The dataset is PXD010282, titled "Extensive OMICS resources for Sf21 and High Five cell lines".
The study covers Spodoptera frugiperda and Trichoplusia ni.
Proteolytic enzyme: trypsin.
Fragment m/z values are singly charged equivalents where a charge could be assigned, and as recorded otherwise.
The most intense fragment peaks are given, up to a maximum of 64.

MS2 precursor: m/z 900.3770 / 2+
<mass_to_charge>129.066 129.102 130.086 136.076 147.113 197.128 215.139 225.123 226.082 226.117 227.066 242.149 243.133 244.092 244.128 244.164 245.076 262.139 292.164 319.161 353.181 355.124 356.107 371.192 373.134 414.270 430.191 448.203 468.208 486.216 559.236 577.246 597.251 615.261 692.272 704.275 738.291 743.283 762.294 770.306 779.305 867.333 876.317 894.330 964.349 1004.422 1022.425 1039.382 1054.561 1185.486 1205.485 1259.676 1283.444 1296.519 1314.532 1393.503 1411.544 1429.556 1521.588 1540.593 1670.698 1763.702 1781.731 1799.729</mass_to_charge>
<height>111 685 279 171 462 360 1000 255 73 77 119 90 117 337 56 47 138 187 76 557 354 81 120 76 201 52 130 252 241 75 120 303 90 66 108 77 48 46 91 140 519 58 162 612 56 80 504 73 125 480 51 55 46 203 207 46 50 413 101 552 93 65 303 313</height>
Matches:
- EIQDEYKDSDEEGDK | 0.99
Calculated mass: 1798.7381 Da
Explained intensity: 83%
Cleavages seen: 14 of 14
Observed mass: 1798.739 Da
Residues the ladder does not order: none
Peak annotations:
y1-H2O: 129.102
y1-NH3: 130.086
imm. Y: 136.076
y1: 147.113
a2: 215.139
b2-H2O: 225.123
int DE-H2O: 227.066
int IQ: 242.149
b2: 243.133
int QD: 244.092
y2-H2O: 244.128
int DE: 245.076
y2: 262.139
int YK: 292.164
y3: 319.161
b3-H2O: 353.181
int QDE-H2O: 355.124
b3: 371.192
int QDE: 373.134
y4-H2O: 430.191
y4: 448.203
b4-H2O: 468.208
b4: 486.216
y5-H2O: 559.236
y5: 577.246
b5-H2O: 597.251
b5: 615.261
y6: 692.272
y13-H2O++: 770.306
y7: 779.305
y8-H2O: 876.317
y8: 894.330
b8-NH3: 1004.422
y9: 1022.425
y10: 1185.486
b10-H2O: 1205.485
y11-H2O: 1296.519
y11: 1314.532
y12-H2O: 1411.544
y12: 1429.556
b13-NH3: 1521.588
y13-NH3: 1540.593
y14: 1670.698